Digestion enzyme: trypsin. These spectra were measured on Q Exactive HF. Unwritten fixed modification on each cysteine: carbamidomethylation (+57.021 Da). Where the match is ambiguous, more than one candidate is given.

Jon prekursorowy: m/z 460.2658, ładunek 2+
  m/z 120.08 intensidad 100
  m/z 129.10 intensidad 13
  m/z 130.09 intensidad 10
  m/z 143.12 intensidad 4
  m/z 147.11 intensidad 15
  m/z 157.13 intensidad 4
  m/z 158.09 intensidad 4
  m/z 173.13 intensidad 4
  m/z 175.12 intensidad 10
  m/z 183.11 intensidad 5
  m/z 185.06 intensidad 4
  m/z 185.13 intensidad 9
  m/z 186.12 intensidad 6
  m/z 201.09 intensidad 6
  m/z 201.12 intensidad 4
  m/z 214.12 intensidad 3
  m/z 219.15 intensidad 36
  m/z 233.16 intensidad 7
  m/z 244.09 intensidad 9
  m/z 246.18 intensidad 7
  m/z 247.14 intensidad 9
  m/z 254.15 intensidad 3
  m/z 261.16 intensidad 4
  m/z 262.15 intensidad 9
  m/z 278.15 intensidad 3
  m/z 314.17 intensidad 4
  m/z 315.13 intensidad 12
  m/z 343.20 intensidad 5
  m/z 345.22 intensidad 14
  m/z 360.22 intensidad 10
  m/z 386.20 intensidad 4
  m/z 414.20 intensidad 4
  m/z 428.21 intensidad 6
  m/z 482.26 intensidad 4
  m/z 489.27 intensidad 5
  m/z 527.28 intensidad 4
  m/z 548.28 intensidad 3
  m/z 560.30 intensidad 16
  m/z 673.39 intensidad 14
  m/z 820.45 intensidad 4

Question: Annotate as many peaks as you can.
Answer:
* 147.11 = y1 +K
* 246.18 = y2 +V
* 489.27 = y4 +EN
* 673.39 = y6 +LA
* 820.45 = y7 +F
* 247.14 = b2 +VF
* 360.22 = b3 +L
* 560.30 = b5 +AE
* 129.10 = y1-H2O
* 130.09 = y1-NH3
* 343.20 = y3-NH3
* 219.15 = a2
* 157.13 = int(LA-CO)
* 185.13 = int(LA)
* 186.12 = int(NV-CO)
* 201.09 = int(AE)
* 214.12 = int(NV)
* 233.16 = int(FL-CO)
* 244.09 = int(EN)
* 261.16 = int(FL)
* 314.17 = int(LAE)
* 315.13 = int(AEN)
* 414.20 = int(AENV)
* 428.21 = int(LAEN)
* 120.08 = imm. F

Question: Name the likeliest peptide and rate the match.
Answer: VFLAENVK
Estimated confidence: 99%
Alternative assignments: none in contention

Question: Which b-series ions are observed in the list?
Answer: b2, b3 and b5.

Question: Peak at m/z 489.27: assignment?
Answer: The identity of the m/z 489.27 peak is y4: the last 4 residues (ENVK), charge 1+.